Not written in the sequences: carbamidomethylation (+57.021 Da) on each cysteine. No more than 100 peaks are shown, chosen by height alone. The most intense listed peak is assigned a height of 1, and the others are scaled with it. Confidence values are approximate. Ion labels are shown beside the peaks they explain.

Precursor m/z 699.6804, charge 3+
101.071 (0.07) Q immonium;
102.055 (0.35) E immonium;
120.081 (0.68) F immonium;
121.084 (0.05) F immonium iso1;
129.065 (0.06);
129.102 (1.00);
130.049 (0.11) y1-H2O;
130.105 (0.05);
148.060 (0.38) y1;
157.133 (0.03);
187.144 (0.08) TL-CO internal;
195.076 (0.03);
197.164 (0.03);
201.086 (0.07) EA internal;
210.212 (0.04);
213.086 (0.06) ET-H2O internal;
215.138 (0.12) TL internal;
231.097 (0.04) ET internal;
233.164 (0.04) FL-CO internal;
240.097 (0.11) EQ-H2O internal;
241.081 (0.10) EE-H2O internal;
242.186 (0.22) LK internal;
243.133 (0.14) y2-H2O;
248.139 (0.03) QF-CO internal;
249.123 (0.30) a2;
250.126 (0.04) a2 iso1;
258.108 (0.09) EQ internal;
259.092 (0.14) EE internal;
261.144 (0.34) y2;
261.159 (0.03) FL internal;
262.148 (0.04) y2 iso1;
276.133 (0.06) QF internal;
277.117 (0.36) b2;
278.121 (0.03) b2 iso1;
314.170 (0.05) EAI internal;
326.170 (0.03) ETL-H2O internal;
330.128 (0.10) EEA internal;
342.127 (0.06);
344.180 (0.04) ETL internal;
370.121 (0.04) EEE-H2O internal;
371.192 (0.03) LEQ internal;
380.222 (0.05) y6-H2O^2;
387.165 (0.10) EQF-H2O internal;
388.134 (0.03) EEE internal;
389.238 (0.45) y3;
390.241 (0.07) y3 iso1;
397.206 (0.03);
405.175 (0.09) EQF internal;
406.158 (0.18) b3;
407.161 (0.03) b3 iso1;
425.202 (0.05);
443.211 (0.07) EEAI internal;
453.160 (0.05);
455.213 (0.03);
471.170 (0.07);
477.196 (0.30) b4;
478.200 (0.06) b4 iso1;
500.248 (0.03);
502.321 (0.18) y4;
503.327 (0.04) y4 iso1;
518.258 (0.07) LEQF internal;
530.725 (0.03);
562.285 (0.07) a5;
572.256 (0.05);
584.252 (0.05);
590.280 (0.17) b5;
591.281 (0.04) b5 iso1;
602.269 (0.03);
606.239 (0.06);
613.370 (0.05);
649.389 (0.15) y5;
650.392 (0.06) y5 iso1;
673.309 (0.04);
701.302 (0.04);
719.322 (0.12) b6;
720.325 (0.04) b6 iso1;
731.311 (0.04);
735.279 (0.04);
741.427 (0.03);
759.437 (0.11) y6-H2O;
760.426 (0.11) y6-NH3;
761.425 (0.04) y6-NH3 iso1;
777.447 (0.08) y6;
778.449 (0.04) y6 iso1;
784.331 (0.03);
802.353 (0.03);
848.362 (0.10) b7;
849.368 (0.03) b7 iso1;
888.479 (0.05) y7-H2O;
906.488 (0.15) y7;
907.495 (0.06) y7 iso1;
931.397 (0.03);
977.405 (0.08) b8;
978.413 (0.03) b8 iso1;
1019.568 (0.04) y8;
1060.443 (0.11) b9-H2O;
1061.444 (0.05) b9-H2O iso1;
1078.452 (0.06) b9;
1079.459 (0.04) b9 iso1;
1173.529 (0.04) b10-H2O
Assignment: FEEAIEEETLEQFLKLE (99%)
Mods: none
Formula: C95H145N19O34
Mass error: -0.4 ppm
Explained intensity: 79%
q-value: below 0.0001
Protein match: SH3 domain-binding glutamic acid-rich-like protein (LOC116303176, A0A6P8INB4)
Observed mass: 2096.019 Da
Order not fixed by the main ion series: F1-E2

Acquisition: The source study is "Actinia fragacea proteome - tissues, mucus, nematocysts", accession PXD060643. Sampled organism(s): Actinia fragacea. Sample details: material: nematocysts; extract: SDT buffer protein extract, trypsin digest. Protease for the digest: trypsin. Spectra were acquired on Q Exactive HF.